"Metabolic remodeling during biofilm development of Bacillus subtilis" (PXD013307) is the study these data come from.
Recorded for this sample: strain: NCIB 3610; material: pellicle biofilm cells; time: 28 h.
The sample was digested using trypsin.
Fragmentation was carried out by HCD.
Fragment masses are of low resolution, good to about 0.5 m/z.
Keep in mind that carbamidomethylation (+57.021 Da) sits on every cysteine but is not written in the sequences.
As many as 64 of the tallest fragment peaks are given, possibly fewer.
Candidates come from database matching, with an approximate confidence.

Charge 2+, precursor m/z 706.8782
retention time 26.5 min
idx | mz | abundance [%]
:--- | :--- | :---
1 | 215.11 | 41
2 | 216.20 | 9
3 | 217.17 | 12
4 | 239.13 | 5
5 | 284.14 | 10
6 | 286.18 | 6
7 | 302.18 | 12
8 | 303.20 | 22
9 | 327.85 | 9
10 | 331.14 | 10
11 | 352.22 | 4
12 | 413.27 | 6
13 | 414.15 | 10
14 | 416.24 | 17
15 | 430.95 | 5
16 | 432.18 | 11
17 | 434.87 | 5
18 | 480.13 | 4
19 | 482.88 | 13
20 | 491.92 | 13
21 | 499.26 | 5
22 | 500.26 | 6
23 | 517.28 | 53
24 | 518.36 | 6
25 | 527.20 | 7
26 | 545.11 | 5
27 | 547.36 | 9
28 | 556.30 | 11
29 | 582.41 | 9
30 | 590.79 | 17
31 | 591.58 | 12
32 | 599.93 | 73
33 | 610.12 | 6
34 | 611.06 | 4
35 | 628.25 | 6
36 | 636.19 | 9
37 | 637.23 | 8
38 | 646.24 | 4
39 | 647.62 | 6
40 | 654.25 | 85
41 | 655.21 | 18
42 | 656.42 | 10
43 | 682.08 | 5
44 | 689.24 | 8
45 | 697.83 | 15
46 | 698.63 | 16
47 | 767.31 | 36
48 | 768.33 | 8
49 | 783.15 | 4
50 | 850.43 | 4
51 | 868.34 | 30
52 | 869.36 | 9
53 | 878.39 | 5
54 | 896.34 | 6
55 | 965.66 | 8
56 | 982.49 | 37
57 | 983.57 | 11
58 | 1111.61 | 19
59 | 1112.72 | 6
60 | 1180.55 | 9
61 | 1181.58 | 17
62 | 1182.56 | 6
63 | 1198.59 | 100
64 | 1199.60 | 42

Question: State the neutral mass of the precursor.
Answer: Mass (neutral) 1411.742 Da, computed as (m/z − 1.00728) × 2.

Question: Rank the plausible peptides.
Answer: TISENTLHTIQR - 0.99

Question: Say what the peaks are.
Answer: 1198.59: y10 | 654.25: y5 | 599.93: y10++ | 517.28: y4 | 1199.60: y10 M+1 | 215.11: b2 | 982.49: y8 | 767.31: y6 | 868.34: y7 | 303.20: y2 | 1111.61: y9 | 655.21: y5 M+1 | 590.79: y10-H2O++ | 416.24: y3 | 1181.58: y10-NH3 | 697.83: precursor-H2O++ | 491.92: y8++ | 482.88: y8-H2O++ | 302.18: b3 | 983.57: y8 M+1 | 284.14: b3-H2O | 414.15: b4-NH3 | 869.36: y7 M+1 | 1180.55: y10-H2O | 768.33: y6 M+1 | 527.20: b5-H2O | 500.26: y4-NH3 | 413.27: b4-H2O | 1112.72: y9 M+1 | 518.36: y4 M+1 | 628.25: b6-H2O | 896.34: b8 | 286.18: y2-NH3 | 1182.56: y10-NH3 M+1 | 878.39: b8-H2O | 545.11: b5 | 434.87: y7++ | 646.24: b6 | 850.43: y7-H2O

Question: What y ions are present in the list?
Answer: y2, y3, y4, y5, y6, y7, y8, y9 and y10.

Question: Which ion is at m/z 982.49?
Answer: The peak at m/z 982.49 is assigned to y8, which represents the last 8 residues (NTLHTIQR), charge 1+.

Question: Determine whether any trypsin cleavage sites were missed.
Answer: It has none.